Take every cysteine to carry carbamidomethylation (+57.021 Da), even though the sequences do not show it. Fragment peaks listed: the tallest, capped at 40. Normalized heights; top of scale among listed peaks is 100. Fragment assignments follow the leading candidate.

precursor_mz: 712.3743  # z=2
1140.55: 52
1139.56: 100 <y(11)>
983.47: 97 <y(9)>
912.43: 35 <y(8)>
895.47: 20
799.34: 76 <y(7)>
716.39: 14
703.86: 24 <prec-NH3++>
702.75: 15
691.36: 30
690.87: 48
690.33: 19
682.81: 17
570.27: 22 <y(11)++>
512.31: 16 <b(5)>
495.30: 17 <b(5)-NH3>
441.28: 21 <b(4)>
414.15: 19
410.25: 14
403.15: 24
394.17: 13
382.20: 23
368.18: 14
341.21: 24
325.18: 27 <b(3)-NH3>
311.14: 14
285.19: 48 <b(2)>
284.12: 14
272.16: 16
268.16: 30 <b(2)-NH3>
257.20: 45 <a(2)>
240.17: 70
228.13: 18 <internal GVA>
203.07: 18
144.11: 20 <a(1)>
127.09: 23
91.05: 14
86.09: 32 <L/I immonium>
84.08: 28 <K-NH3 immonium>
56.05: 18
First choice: K(carb)IGVAIDFSESSK
Confidence: 25%
Observed mass: 1422.734 Da

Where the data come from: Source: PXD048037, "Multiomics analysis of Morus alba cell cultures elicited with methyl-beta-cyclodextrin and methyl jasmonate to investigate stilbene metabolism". Species sampled: Morus alba. Sample details: material: suspension culture cells; extract: total protein, phenol extraction, tryptic digest. The protein sample was treated with trypsin for digestion. Fragment spectra were generated by CID and measured on 6550 iFunnel Q-TOF LC/MS.